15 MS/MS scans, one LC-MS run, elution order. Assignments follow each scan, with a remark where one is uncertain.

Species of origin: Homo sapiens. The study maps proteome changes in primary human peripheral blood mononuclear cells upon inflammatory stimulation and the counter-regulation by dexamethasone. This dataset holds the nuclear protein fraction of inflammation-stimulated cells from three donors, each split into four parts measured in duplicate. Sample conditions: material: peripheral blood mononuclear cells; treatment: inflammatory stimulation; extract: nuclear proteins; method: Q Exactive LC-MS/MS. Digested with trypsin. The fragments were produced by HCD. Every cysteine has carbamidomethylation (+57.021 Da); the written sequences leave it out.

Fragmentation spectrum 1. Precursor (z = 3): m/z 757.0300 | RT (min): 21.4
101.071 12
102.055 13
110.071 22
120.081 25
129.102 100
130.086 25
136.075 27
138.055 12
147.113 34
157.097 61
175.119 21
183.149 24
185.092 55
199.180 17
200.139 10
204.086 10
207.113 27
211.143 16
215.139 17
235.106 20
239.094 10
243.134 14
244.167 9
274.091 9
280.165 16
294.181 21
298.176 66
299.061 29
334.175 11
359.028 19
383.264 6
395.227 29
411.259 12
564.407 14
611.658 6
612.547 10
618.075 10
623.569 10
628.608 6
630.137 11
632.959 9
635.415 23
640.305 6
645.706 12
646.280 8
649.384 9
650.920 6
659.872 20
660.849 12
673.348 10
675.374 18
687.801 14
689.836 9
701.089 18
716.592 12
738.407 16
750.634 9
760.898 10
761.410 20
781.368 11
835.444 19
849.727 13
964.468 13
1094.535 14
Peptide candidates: {"SPLIESTANM[Oxidation]DNNQSQKTFK": "high"}
Peak identities:
101.071 immonium Q
102.055 immonium E
120.081 immonium F
129.102 y(1)-H2O+
130.086 y(1)-NH3+
147.113 y(1)+
157.097 a(2)+
185.092 b(2)+
280.165 b(3)-H2O+
294.181 y(2)+
298.176 b(3)+
383.264 a(4)+
395.227 y(3)+
411.259 b(4)+
738.407 y(6)+

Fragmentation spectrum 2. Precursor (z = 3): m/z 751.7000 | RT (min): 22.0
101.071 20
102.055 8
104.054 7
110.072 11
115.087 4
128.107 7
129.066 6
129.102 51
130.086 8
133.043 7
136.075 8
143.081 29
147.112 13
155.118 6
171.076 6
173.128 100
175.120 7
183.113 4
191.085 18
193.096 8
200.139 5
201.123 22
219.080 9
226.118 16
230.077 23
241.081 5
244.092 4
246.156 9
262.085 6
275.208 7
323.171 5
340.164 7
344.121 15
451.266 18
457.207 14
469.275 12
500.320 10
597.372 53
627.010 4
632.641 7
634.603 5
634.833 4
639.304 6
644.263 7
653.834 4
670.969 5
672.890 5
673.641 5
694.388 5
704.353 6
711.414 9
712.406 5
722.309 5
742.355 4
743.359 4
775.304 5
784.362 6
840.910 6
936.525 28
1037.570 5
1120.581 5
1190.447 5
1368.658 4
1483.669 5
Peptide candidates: {"TVNDNLIDGNCTPQNPPQKK": "very high"}
Peak identities:
101.071 immonium Q
129.102 y(1)-H2O+
130.086 y(1)-NH3+
133.043 immonium C(cam)
147.112 y(1)+
173.128 a(2)+
183.113 b(2)-H2O+
201.123 b(2)+
275.208 y(2)+
323.171 internal-PPQ
340.164 internal-PQN
344.121 internal-NDN
451.266 internal-PPQK
457.207 internal-NDNL
500.320 y(4)+
597.372 y(5)+
639.304 b(6)-H2O+
694.388 y(6)-NH3+
711.414 y(6)+
742.355 y(13)++
936.525 y(8)+
1037.570 y(9)+
1368.658 y(12)+

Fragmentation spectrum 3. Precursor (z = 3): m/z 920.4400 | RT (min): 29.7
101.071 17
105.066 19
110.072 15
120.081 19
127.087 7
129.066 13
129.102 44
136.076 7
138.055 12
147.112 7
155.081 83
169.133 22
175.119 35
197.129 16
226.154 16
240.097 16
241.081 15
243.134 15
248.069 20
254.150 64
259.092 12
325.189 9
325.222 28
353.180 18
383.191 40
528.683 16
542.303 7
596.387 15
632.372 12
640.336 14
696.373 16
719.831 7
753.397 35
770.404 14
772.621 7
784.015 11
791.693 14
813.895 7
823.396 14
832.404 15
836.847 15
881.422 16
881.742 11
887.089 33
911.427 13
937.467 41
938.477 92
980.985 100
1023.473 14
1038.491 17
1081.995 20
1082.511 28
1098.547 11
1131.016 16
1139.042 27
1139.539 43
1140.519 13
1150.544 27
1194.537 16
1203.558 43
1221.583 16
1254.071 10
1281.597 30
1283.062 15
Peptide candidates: {"VPGVENSDSPAQRAEAPDGQGPGPQAAR picked at isotope +1": "high"}
Peak identities:
101.071 immonium Q
127.087 internal-PG-CO
155.081 internal-PG
169.133 a(2)+
175.119 y(1)+
197.129 b(2)+
226.154 a(3)+
254.150 b(3)+
383.191 internal-PGVE
542.303 y(5)+
696.373 y(7)+
753.397 y(8)+
887.089 y(27)+++
937.467 y(19)++
938.477 y(10)+
980.985 y(20)++
1023.473 b(21)-NH3++
1038.491 y(21)++
1081.995 y(22)++
1139.042 y(23)++
1139.539 y(23)++ iso1
1150.544 y(12)+
1194.537 y(24)-H2O++
1203.558 y(24)++
1221.583 y(13)+
1281.597 y(26)++

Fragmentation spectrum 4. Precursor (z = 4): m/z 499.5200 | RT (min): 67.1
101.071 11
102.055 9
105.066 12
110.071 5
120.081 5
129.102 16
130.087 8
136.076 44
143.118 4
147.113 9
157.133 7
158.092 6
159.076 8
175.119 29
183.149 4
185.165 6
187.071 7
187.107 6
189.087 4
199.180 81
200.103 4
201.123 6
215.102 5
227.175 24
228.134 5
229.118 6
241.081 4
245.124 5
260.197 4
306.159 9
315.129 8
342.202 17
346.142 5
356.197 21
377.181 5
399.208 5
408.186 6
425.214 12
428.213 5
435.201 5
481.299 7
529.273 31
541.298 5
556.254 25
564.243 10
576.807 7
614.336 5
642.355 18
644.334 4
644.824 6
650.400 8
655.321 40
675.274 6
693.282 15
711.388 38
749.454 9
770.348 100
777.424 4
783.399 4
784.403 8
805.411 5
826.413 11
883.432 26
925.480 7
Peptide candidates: {"LLDAQLSTGGIVDPSKSHR picked at isotope +1": "moderate", "LLDAQ[Deamidated]LSTGGIVDPSKSHR": "very low"}
Peak identities (best match):
101.071 immonium Q
110.071 immonium H
158.092 y(1)-NH3+
175.119 y(1)+
199.180 a(2)+
227.175 b(2)+
228.134 internal-GGI
315.129 internal-DAQ
342.202 b(3)+
356.197 y(6)++
399.208 y(3)+
428.213 internal-LDAQ
541.298 b(5)+
576.807 y(11)++
614.336 y(5)+
711.388 y(6)+
826.413 y(7)+
925.480 y(8)+

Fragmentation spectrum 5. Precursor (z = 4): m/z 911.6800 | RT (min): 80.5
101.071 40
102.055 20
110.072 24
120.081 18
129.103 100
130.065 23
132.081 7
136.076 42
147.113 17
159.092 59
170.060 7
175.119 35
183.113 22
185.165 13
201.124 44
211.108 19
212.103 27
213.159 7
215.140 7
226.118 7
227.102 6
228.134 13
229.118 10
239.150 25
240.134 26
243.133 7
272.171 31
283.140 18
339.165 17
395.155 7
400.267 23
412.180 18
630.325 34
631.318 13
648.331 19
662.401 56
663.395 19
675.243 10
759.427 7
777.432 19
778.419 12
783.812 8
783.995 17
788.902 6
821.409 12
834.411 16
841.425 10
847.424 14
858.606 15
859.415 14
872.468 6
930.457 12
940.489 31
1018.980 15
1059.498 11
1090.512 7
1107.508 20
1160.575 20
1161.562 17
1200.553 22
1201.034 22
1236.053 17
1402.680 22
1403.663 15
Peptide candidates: {"EVQKYPNAELAWCQEEHKNQGYYDYVKPR picked at isotope +1": "high"}
Peak identities:
101.071 immonium Q
102.055 a(1)+
110.072 immonium H
136.076 immonium Y
159.092 immonium W
175.119 y(1)+
201.124 a(2)+
211.108 b(2)-H2O+
212.103 internal-PN
215.140 internal-EL-CO
228.134 internal-VQ
229.118 b(2)+
243.133 internal-EL
272.171 y(2)+
283.140 internal-PNA
339.165 b(3)-H2O+
400.267 y(3)+
412.180 internal-PNAE
630.325 b(5)-H2O+
631.318 b(5)-NH3+
648.331 b(5)+
662.401 y(5)+
759.427 y(6)-H2O+
777.432 y(6)+
834.411 y(13)++
841.425 b(7)-H2O+
859.415 b(7)+
930.457 b(8)+
940.489 y(7)+
1018.980 y(16)-NH3++
1059.498 b(9)+
1107.508 y(17)++
1160.575 y(9)+
1200.553 y(18)++
1236.053 y(19)++
1402.680 y(11)+

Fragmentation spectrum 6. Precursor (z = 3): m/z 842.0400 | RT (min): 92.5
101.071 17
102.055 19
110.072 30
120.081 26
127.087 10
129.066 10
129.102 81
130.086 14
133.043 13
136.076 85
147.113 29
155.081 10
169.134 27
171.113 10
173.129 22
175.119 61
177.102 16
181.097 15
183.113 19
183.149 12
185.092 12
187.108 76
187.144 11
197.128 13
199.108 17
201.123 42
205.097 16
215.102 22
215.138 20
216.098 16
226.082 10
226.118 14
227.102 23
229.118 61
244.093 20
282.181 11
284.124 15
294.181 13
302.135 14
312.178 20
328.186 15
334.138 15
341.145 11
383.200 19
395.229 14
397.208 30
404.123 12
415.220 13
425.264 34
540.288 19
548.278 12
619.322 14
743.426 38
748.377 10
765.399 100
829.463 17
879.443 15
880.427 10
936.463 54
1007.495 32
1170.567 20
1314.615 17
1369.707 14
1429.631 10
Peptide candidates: {"IDVSIN[Deamidated]ECYDGSYAGNPQDIHR": "high"}
Peak identities:
101.071 immonium Q
102.055 immonium E
110.072 immonium H
129.066 internal-AG
133.043 immonium C(cam)
136.076 immonium Y
175.119 y(1)+
187.108 internal-VS
201.123 a(2)+
215.102 internal-DV
216.098 internal-QD-CO
226.118 internal-PQ
229.118 b(2)+
244.093 internal-QD
284.124 internal-DVS-H2O
302.135 internal-DVS
312.178 y(2)+
328.186 b(3)+
341.145 internal-PQD
383.200 y(6)++
397.208 b(4)-H2O+
415.220 b(4)+
425.264 y(3)+
540.288 y(4)+
748.377 y(6)-NH3+
765.399 y(6)+
879.443 y(7)+
936.463 y(8)+
1007.495 y(9)+
1170.567 y(10)+
1314.615 y(12)+
1429.631 y(13)+

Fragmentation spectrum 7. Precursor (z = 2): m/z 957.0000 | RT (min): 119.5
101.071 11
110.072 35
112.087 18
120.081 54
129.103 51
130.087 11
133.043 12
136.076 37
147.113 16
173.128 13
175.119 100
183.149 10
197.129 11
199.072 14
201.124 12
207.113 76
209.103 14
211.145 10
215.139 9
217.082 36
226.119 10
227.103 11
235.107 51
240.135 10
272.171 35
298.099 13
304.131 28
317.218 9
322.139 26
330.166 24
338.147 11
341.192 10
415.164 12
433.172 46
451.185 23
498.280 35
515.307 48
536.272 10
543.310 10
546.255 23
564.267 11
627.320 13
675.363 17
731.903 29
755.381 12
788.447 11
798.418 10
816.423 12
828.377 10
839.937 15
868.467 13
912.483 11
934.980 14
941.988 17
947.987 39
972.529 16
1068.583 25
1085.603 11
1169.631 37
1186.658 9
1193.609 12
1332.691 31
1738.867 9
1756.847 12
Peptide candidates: {"SFSELYTLSLQEPSRR": "high"}
Peak identities:
101.071 immonium Q
112.087 immonium R-NH3
120.081 immonium F
136.076 immonium Y
173.128 internal-LS-CO
175.119 y(1)+
197.129 internal-TL-H2O
199.072 internal-SE-H2O
201.124 internal-LS
207.113 a(2)+
215.139 internal-TL
217.082 internal-SE
227.103 internal-EP
235.107 b(2)+
304.131 b(3)-H2O+
322.139 b(3)+
330.166 internal-SEL
341.192 internal-PSR
433.172 b(4)-H2O+
451.185 b(4)+
498.280 y(4)-NH3+
515.307 y(4)+
536.272 a(5)+
543.310 y(9)++
546.255 b(5)-H2O+
564.267 b(5)+
627.320 y(5)-NH3+
675.363 y(11)++
731.903 y(12)++
755.381 y(6)-NH3+
828.377 b(7)+
839.937 y(14)++
868.467 y(7)-NH3+
947.987 parent-H2O++
972.529 y(8)+
1068.583 y(9)-NH3+
1085.603 y(9)+
1169.631 y(10)-NH3+
1186.658 y(10)+
1332.691 y(11)-NH3+
1738.867 b(15)+

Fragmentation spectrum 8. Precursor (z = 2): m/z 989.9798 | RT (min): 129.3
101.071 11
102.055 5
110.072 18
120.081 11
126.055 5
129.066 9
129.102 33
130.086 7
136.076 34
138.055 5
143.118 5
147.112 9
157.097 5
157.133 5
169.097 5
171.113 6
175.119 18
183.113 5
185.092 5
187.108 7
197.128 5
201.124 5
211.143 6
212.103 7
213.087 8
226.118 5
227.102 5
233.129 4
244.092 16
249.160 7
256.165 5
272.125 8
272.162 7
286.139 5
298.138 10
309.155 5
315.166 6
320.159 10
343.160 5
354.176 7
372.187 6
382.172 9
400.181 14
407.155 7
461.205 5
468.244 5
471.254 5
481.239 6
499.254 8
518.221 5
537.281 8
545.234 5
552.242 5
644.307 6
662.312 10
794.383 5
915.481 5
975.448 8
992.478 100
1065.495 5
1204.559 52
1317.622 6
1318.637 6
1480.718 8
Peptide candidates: {"GADVGVYIPDPTQEAQYR": "very high"}
Peak identities:
101.071 a(2)+
102.055 immonium E
129.066 b(2)+
129.102 internal-VG-CO
136.076 immonium Y
157.097 internal-VG
175.119 y(1)+
185.092 internal-PD-CO
211.143 internal-IP
213.087 internal-PD
244.092 b(3)+
256.165 internal-VGV
272.125 internal-DVG
286.139 internal-ADV
315.166 a(4)+
320.159 internal-GVY
343.160 b(4)+
372.187 a(5)+
382.172 b(5)-H2O+
400.181 b(5)+
471.254 a(6)+
481.239 b(6)-H2O+
499.254 b(6)+
537.281 y(4)+
644.307 b(7)-H2O+
662.312 b(7)+
794.383 y(6)+
975.448 y(8)-NH3+
992.478 y(8)+
1204.559 y(10)+
1317.622 y(11)+
1480.718 y(12)+

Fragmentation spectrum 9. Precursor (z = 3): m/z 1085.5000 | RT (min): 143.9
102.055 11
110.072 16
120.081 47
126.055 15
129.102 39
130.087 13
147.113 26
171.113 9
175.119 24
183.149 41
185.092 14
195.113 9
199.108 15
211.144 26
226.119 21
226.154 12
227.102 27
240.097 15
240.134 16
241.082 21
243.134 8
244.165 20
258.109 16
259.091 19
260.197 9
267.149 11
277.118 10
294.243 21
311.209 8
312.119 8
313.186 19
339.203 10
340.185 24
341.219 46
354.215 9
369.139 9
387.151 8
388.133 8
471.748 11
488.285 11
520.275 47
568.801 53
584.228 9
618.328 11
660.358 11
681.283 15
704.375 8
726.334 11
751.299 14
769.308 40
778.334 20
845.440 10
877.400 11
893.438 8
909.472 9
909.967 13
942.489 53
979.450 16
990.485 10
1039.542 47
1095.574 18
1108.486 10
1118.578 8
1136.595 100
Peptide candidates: {"TAHNDTEPIEEEQEAFFEPPPGQGEDVLK picked at isotope +1": "high"}
Peak identities:
102.055 immonium E
110.072 immonium H
120.081 immonium F
129.102 y(1)-H2O+
130.087 y(1)-NH3+
147.113 y(1)+
183.149 internal-PI-CO
195.113 internal-PP
199.108 internal-EP-CO
211.144 internal-PI
227.102 internal-EP
240.097 internal-EQ-H2O
241.082 internal-EE-H2O
243.134 internal-IE
258.109 internal-EQ
259.091 internal-EE
260.197 y(2)+
277.118 internal-FE
340.185 internal-EPI
369.139 internal-EEQ-H2O
387.151 internal-EEQ
388.133 internal-EEE
471.748 y(9)++
520.275 y(10)++
568.801 y(11)++
584.228 internal-PGQGED
660.358 y(6)+
726.334 internal-PIEEEQ
751.299 b(7)-H2O+
769.308 b(7)+
845.440 y(8)+
942.489 y(9)+
979.450 b(9)+
1039.542 y(10)+
1108.486 b(10)+
1118.578 y(11)-H2O+
1136.595 y(11)+

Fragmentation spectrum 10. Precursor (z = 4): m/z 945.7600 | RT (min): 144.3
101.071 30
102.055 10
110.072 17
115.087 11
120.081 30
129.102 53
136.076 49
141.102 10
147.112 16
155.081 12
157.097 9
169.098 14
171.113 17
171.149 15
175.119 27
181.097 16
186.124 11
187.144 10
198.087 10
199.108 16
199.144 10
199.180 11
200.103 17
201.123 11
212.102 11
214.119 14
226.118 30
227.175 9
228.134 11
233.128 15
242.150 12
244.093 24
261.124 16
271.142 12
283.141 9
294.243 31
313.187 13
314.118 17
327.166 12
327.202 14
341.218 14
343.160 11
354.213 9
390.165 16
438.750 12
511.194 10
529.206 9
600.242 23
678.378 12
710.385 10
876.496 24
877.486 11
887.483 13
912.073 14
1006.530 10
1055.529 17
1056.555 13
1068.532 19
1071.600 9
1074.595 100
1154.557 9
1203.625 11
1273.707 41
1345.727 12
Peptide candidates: {"VVQAASATLPTVPQKPSQNFQIQAAEPTPTQVYIR picked at isotope +1": "low"}
Peak identities:
101.071 immonium Q
102.055 immonium E
120.081 immonium F
136.076 immonium Y
171.149 a(2)+
175.119 y(1)+
199.144 b(2)+
271.142 internal-QAA
313.187 internal-KPS
327.166 internal-PTQ
327.202 b(3)+
354.213 internal-PQK
438.750 y(7)++
710.385 b(8)-H2O+
876.496 y(7)+
1074.595 y(9)+

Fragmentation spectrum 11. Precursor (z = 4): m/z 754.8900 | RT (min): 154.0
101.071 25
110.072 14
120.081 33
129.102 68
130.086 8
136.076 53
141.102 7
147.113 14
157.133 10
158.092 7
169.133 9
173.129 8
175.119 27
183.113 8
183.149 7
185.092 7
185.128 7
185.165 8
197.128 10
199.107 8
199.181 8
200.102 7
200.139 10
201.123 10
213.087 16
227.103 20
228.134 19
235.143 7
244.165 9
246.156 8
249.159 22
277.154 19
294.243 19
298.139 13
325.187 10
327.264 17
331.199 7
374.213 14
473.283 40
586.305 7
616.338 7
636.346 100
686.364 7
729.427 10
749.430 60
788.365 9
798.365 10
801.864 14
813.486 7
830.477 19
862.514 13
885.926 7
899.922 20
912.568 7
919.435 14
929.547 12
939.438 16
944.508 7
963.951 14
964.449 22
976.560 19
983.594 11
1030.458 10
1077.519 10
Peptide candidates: {"KFFYSDQNVDSRDPVQLNLLYVQAR picked at isotope +1": "high"}
Peak identities:
101.071 immonium Q
120.081 immonium F
136.076 immonium Y
158.092 y(1)-NH3+
169.133 internal-PV-CO
175.119 y(1)+
185.092 internal-DP-CO
197.128 internal-PV
200.102 internal-QA
200.139 internal-VQ-CO
213.087 internal-DP
228.134 internal-VQ
246.156 y(2)+
249.159 internal-LY-CO
277.154 internal-LY
325.187 internal-PVQ
374.213 y(3)+
473.283 y(4)+
586.305 b(4)+
636.346 y(5)+
749.430 y(6)+
788.365 b(6)+
801.864 b(13)++
862.514 y(7)+
899.922 b(15)++
963.951 b(16)++
964.449 b(16)++ iso1
976.560 y(8)+
1030.458 b(8)+
1077.519 b(18)++

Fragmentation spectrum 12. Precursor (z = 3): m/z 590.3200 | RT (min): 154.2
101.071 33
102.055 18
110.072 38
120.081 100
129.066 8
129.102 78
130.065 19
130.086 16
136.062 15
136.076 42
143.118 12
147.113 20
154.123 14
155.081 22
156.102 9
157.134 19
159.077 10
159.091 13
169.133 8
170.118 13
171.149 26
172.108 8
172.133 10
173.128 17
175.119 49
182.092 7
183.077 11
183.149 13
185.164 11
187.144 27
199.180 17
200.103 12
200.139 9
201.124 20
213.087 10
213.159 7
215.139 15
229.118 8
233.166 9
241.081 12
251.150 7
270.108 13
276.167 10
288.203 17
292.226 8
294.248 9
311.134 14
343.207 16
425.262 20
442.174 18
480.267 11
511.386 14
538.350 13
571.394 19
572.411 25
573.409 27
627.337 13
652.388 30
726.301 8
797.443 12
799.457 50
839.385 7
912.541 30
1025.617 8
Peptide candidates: {"QAQENATLLFNIHLR picked at isotope +1": "moderate", "QAQEN[Deamidated]ATLLFNIHLR": "very low"}
Peak identities (best match):
101.071 a(1)+
102.055 immonium E
110.072 immonium H
120.081 immonium F
172.108 a(2)+
175.119 y(1)+
182.092 b(2)-H2O+
183.077 b(2)-NH3+
200.103 b(2)+
288.203 y(2)+
311.134 b(3)-NH3+
425.262 y(3)+
538.350 y(4)+
652.388 y(5)+
726.301 b(7)-NH3+
799.457 y(6)+
839.385 b(8)-NH3+
912.541 y(7)+
1025.617 y(8)+

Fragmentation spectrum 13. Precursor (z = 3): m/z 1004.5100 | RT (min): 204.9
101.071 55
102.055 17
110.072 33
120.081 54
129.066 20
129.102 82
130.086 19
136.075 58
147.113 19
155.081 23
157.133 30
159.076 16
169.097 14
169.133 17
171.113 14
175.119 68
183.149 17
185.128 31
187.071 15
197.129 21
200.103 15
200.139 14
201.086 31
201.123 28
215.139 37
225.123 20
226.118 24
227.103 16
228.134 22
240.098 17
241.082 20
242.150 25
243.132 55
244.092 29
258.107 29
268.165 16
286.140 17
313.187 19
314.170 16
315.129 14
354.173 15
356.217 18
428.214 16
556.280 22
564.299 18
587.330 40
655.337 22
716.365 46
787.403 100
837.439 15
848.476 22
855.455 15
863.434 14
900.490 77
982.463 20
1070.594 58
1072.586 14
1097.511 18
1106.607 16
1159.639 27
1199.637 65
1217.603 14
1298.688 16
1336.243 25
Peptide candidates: {"ALQDQVSIQSADAQEQVEGLLAENNALR picked at isotope +1": "high"}
Peak identities:
101.071 immonium Q
102.055 immonium E
157.133 a(2)+
175.119 y(1)+
185.128 b(2)+
258.107 internal-ADA
286.140 internal-VEG
313.187 b(3)+
314.170 internal-LAE
315.129 internal-DAQ
428.214 b(4)+
587.330 y(5)+
655.337 b(6)+
716.365 y(6)+
787.403 y(7)+
837.439 b(8)-H2O+
855.455 b(8)+
900.490 y(8)+
1070.594 y(10)+
1199.637 y(11)+

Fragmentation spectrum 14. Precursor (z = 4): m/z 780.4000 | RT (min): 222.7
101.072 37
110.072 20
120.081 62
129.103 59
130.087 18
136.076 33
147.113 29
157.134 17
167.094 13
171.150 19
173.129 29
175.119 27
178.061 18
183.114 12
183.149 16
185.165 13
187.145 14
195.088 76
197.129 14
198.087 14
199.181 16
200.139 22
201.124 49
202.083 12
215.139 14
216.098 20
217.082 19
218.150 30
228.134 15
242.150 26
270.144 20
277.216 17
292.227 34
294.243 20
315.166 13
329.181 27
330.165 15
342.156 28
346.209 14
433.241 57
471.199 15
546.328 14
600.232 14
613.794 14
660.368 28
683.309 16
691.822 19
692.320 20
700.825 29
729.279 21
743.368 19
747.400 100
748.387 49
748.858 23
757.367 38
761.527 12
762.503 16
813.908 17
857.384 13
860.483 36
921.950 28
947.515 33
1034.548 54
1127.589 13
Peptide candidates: {"GHFEEEKQQLSSLITDLQSSISNLSQAK picked at isotope +1": "high"}
Peak identities:
101.072 immonium Q
110.072 immonium H
120.081 immonium F
129.103 y(1)-H2O+
130.087 y(1)-NH3+
147.113 y(1)+
167.094 a(2)+
187.145 internal-IT-CO
195.088 b(2)+
197.129 internal-IT-H2O
198.087 internal-QS-H2O
200.139 y(2)-H2O+
201.124 y(2)-NH3+
202.083 internal-SN
215.139 internal-IT
216.098 internal-QS
217.082 internal-TD
218.150 y(2)+
228.134 internal-NL
242.150 internal-QL
315.166 internal-ISN
329.181 y(3)-NH3+
330.165 internal-ITD
342.156 b(3)+
346.209 y(3)+
433.241 y(4)+
471.199 b(4)+
546.328 y(5)+
613.794 b(10)++
660.368 y(6)+
691.822 b(12)-H2O++
692.320 b(12)-H2O++ iso1
700.825 b(12)++
729.279 b(6)+
747.400 y(7)+
748.858 b(13)-NH3++
757.367 b(13)++
813.908 b(14)++
857.384 b(7)+
860.483 y(8)+
921.950 b(16)++
947.515 y(9)+
1034.548 y(10)+

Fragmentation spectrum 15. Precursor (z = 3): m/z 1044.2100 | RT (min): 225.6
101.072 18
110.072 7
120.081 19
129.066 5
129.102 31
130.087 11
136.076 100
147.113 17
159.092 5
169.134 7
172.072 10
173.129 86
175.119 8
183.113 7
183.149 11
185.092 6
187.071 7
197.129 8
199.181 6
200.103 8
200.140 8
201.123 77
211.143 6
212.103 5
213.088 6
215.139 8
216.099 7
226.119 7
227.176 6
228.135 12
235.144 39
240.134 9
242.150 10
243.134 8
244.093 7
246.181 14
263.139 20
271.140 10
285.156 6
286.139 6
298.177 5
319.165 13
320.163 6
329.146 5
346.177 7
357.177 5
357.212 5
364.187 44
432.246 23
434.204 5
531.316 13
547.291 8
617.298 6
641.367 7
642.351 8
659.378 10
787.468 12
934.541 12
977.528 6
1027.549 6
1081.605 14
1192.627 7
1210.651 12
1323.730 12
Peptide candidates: {"TVYVGNLNSQTTTADQLLEFFKQVGEVK picked at isotope +1": "high"}
Peak identities:
101.072 immonium Q
120.081 immonium F
129.102 y(1)-H2O+
130.087 y(1)-NH3+
136.076 immonium Y
147.113 y(1)+
172.072 internal-GN
173.129 a(2)+
183.113 b(2)-H2O+
187.071 internal-AD
199.181 internal-LL-CO
200.140 internal-NL-CO
201.123 b(2)+
215.139 internal-LE-CO
216.099 internal-SQ
227.176 internal-LL
228.135 internal-NL
235.144 internal-VY-CO
242.150 internal-QL
243.134 internal-LE
244.093 internal-DQ
246.181 y(2)+
263.139 internal-VY
271.140 internal-VGN
285.156 internal-GNL
286.139 internal-VGE
320.163 internal-YVG
346.177 b(3)-H2O+
357.177 internal-DQL
357.212 y(3)-H2O+
364.187 b(3)+
432.246 y(4)+
434.204 internal-YVGN
531.316 y(5)+
617.298 b(6)-NH3+
641.367 y(6)-H2O+
642.351 y(6)-NH3+
659.378 y(6)+
787.468 y(7)+
934.541 y(8)+
1027.549 y(18)++
1081.605 y(9)+
1192.627 y(10)-H2O+
1210.651 y(10)+
1323.730 y(11)+